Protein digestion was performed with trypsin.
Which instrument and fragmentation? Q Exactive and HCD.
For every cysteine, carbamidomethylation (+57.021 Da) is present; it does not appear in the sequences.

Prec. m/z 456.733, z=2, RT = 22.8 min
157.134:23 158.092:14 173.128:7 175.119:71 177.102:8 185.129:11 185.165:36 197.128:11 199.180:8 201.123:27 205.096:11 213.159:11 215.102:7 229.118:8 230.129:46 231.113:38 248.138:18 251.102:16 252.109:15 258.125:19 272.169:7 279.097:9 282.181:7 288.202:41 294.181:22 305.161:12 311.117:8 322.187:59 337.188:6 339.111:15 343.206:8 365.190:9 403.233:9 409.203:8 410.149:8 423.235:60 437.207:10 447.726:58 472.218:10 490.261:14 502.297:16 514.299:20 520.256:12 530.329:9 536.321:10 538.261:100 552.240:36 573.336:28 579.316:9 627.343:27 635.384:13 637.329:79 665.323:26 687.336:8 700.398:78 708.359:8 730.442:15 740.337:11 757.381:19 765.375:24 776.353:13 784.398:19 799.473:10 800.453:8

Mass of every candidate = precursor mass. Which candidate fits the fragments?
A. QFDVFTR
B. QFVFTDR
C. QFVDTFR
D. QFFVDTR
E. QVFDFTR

Answer: C
Matched b and y ions stand at 4 for A, 4 for B, 6 for C, 4 for D and 4 for E.

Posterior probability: 0.99
Identified fragments: y4 = 538.26 | y5 = 637.33 | y1 = 175.12 | y3 = 423.24 | y2 = 322.19 | parent-H2O^2 = 447.73 | b2-H2O = 258.13 | y6 = 784.40 | a2 = 248.14 | y1-NH3 = 158.09 | y2-NH3 = 305.16 | y4-H2O = 520.26 | b4-H2O = 472.22